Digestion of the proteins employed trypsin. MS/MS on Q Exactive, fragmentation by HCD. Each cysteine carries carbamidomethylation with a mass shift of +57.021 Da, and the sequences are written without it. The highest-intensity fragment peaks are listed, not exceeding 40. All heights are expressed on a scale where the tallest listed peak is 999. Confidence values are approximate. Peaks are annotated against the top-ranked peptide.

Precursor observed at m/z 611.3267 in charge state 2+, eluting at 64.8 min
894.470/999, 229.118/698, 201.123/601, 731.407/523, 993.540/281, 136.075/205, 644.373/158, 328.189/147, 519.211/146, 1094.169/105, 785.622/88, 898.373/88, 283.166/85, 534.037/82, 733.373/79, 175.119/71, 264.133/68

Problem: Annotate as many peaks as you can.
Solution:
- y7, 894.47
- b2, 229.12
- a2, 201.12
- y6, 731.41
- y8, 993.54
- imm Y, 136.08
- y5, 644.37
- b3, 328.19
- y1, 175.12

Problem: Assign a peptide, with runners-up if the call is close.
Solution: DLVYSLNLER [very high]

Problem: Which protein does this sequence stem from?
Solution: Semaphorin-3E (Sema3e, P70275), residues 76 to 85.

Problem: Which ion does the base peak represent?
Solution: The identity of the m/z 894.470 peak is y7: the last 7 residues (YSLNLER), charge 1+.